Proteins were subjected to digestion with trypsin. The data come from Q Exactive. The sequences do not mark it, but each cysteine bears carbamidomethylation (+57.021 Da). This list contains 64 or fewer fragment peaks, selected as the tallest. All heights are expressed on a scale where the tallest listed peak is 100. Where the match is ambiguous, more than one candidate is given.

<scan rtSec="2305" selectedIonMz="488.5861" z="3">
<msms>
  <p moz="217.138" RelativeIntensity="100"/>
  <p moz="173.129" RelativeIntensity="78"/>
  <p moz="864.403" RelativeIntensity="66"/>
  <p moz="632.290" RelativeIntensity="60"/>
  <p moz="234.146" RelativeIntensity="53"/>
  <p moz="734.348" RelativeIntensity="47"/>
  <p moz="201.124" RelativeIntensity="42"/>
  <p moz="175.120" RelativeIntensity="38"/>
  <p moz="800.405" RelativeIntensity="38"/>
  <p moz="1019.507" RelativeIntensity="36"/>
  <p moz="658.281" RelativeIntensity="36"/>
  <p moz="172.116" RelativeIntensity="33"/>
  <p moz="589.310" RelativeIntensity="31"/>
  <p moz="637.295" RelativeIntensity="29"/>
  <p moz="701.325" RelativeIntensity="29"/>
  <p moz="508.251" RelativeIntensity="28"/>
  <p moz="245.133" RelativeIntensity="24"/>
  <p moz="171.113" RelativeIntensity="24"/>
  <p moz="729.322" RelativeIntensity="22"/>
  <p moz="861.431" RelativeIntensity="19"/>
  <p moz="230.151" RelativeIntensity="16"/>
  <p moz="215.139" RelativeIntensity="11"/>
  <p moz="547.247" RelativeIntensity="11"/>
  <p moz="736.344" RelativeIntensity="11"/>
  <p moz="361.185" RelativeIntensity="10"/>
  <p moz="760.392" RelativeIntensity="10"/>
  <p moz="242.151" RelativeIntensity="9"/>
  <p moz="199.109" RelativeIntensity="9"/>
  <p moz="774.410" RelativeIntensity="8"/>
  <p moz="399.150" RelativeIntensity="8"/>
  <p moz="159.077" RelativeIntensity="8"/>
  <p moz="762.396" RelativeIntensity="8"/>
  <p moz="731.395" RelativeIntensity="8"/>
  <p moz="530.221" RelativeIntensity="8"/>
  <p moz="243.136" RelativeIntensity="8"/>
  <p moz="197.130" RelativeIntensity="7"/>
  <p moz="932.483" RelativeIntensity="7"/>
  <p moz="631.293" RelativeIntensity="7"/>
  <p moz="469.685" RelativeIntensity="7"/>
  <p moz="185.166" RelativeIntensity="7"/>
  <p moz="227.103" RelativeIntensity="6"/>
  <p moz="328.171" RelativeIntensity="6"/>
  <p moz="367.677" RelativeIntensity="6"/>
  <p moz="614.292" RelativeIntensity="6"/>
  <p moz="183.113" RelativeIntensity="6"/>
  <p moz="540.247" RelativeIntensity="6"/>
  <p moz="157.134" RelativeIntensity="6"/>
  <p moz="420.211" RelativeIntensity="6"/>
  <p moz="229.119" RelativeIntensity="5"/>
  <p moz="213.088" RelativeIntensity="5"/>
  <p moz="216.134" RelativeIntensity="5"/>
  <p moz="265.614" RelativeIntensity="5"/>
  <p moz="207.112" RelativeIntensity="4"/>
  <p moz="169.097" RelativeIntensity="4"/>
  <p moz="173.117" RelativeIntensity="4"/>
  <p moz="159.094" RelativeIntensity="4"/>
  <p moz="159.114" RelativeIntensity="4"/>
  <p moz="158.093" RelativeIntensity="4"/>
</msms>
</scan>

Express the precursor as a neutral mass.
First m/z − 1.00728, then × 3: 1462.736 Da.

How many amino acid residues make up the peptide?
Its length is 14 residues.

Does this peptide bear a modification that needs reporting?
No, there is none to report.

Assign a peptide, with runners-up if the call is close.
MLTVSATKPDADSK
Estimated probability: 0.99

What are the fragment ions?
217.138: a2
632.290: y6
234.146: y2
1019.507: y10
245.133: b2
861.431: y8
760.392: y7
399.150: internal-PDAD
932.483: y9
328.171: b3-H2O
420.211: y4
216.134: y2-H2O

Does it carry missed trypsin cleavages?
None.

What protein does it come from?
PDZ domain-containing protein (THAPSDRAFT_21595, B8BWS4, Thalassiosira pseudonana), residues 477 to 490.

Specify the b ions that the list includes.
b2.